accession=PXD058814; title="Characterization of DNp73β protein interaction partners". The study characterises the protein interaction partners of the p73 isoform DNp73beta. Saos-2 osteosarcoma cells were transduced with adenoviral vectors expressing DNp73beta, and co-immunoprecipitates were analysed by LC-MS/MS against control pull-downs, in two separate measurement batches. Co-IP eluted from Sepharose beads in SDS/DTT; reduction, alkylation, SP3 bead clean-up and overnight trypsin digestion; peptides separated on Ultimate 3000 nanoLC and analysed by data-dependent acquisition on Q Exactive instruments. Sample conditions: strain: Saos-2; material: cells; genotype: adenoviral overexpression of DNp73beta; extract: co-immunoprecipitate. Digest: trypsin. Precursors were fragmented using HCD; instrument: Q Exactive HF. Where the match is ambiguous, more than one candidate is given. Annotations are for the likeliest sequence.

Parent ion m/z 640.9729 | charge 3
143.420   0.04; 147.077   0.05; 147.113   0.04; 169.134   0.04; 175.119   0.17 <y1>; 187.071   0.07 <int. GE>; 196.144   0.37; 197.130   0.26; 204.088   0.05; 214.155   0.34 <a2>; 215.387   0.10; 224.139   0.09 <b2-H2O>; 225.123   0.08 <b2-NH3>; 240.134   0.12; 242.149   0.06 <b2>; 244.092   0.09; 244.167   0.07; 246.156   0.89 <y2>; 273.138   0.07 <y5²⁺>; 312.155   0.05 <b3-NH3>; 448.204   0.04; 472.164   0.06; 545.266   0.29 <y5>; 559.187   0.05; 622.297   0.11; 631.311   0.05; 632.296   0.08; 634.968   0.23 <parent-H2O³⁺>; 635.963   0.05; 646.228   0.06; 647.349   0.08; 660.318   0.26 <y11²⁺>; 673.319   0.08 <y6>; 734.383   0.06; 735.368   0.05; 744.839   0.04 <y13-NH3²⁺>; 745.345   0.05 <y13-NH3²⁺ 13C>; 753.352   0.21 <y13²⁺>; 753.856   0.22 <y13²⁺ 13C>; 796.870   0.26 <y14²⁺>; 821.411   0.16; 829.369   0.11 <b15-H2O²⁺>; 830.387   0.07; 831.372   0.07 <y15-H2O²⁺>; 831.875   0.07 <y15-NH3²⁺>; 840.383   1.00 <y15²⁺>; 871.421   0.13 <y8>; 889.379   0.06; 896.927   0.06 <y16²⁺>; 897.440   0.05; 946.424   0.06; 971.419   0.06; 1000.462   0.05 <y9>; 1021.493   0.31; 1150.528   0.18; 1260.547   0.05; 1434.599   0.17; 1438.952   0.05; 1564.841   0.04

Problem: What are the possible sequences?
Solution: QISSGEYREPTQPSDAR
Probability correct: 0.99